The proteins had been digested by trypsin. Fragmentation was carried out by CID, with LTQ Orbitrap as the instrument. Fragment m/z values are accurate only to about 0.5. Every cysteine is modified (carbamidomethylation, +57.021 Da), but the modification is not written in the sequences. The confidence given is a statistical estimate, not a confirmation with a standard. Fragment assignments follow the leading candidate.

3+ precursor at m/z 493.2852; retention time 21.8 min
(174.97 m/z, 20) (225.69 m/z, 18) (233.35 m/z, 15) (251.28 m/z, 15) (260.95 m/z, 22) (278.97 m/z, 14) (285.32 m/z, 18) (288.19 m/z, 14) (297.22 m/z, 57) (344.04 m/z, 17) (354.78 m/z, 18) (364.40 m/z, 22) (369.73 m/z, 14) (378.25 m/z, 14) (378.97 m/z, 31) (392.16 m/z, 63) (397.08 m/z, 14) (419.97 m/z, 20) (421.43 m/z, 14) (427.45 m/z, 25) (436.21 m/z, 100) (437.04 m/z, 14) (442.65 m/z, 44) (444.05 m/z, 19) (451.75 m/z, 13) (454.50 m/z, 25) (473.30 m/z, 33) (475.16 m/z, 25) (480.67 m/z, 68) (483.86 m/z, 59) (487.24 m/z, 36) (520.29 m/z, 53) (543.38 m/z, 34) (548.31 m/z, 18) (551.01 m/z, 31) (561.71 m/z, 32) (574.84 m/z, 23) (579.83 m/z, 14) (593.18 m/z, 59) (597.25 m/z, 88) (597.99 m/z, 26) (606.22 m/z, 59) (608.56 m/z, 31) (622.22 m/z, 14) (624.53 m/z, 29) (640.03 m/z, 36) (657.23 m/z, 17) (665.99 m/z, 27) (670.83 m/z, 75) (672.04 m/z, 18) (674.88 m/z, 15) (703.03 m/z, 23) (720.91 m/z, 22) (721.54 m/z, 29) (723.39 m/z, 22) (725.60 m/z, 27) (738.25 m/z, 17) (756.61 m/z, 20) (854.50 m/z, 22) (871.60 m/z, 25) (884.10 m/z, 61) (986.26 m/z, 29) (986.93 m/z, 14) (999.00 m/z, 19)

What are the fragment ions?
174.97 (y1); 285.32 (b2 or y2-H2O); 419.97 (y7^2); 487.24 (y4); 561.71 (y10^2); 597.25 (y11^2); 624.53 (y5); 670.83 (y12^2); 725.60 (y6); 854.50 (b8)

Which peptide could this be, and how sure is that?
HFANAVLTHALKR (very high)

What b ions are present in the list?
b8.

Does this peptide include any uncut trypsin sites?
Missed cleavage count: 1; located after K12.

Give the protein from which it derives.
Beta-hexosaminidase Amuc_2136 (Amuc_2136, B2UPR7), residues 423 to 435.